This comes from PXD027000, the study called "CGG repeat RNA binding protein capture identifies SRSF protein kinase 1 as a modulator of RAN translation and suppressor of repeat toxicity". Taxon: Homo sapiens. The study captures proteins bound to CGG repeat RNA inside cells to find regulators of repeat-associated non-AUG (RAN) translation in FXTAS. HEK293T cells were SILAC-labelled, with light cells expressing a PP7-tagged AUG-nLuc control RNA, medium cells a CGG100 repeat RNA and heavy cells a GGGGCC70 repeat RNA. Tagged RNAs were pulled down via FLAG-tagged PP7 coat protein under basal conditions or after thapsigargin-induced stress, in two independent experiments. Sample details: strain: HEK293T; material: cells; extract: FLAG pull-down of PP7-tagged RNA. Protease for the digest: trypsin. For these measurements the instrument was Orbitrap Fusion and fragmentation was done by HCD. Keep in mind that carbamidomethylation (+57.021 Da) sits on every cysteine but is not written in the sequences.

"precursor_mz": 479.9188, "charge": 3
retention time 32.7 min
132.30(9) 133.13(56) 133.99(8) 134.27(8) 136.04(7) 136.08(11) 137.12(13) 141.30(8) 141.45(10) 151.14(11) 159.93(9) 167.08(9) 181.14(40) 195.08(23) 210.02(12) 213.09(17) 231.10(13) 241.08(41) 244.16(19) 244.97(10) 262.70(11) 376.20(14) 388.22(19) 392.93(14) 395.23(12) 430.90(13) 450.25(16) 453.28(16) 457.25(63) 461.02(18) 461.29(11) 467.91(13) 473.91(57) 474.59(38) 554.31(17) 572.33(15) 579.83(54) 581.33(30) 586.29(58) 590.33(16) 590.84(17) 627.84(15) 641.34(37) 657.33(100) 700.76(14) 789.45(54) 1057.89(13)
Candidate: EEEEK[+4.0251]K[+4.0251]AEFER[+6.0201] - 99%
Formula: C54[13C]6H86[2H]8N16O24 | Monoisotopic mass: 1436.7330 Da | Error: +1.1 ppm | Bond coverage: 7 of 10 | From protein: Arginine and glutamate-rich protein 1 (ARGLU1, Q9NWB6) | Protein positions: 102-112 | Taxon: Homo sapiens | Stretches of unproven order: F9-E10
Fragment ions: 181.14 y_1, 457.25 y_3, 586.29 y_4, 657.33 y_5, 789.45 y_6, 395.23 y_6++, 461.29 y_7++, 590.33 y_9++, 581.33 y_9-H2O++, 241.08 b_2-H2O, 231.10 a_2, 473.91 p-H2O+++, 590.84 y_9++ iso1